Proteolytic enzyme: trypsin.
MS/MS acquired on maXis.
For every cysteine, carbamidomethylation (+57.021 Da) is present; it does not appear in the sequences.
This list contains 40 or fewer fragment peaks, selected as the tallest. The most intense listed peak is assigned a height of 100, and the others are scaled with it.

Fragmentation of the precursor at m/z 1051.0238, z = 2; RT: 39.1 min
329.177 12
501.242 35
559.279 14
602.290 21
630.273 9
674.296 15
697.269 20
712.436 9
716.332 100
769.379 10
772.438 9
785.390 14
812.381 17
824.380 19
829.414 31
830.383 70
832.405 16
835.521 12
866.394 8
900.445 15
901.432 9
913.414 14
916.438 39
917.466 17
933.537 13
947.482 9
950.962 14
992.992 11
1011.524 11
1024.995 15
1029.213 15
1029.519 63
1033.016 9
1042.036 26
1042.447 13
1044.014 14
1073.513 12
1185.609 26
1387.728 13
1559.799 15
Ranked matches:
1. SLTQEDGVAK[Carbamyl]LSINTPDNR (confidence 0.90)
Modifications: carbamylation on K10; Formula: C86H145N27O34; Monoisotopic mass: 2100.0447 Da; Matched intensity: 62%; Observed mass: 2100.033 Da
Annotation:
501.242	y4
602.290	y5
716.332	y6
829.414	y7
916.438	y8
1029.519	y9
900.445	y16++
950.962	y17++
559.279	b5
674.296	b6
830.383	b8
901.432	b9
1185.609	b11
1011.524	y9-H2O
812.381	b8-H2O
1042.036	parent-H2O++